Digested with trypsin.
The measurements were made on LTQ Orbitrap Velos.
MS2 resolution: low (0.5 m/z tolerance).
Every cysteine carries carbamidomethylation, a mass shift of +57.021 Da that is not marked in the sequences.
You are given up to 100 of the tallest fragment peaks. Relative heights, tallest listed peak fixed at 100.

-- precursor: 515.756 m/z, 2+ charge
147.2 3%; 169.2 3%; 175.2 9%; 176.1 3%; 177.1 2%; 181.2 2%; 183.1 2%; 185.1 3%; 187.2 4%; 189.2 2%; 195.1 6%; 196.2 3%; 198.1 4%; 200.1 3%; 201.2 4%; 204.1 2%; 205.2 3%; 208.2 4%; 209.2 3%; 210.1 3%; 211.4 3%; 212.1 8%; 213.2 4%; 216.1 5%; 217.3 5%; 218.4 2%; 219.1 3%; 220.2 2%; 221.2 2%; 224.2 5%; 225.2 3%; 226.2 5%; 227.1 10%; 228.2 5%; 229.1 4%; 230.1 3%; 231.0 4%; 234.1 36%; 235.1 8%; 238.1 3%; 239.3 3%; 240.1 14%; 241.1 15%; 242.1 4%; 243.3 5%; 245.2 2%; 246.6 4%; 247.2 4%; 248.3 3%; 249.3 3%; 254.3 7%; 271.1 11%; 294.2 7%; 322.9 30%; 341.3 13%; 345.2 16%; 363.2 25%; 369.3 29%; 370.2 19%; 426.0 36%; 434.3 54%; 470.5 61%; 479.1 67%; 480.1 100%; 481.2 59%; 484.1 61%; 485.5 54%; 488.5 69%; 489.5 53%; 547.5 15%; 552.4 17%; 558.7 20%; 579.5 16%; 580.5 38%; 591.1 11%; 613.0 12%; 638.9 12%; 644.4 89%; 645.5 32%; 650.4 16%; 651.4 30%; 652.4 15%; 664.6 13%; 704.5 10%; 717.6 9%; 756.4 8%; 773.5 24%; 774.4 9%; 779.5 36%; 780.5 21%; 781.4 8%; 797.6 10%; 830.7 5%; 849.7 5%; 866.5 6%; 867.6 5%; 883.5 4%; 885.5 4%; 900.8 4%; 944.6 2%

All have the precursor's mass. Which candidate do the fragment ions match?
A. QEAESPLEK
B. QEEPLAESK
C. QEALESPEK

B
Per candidate, the matched b and y ions number 3 for A, 11 for B and 3 for C.

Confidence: confident
Peaks accounted for: 644.4: y6, 434.3: y4, 234.1: y2, 645.5: y6 isotope, 651.4: b6-NH3, 322.9: y6^2, 369.3: b3-H2O, 363.2: y3, 773.5: y7, 345.2: y3-H2O, 650.4: b6-H2O, 547.5: y5, 241.1: b2-NH3, 652.4: b6-NH3 isotope, 240.1: b2-H2O, 797.6: b7, 774.4: y7 isotope, 756.4: y7-NH3, 866.5: b8-H2O, 216.1: y2-H2O, 885.5: y8-NH3, 147.2: y1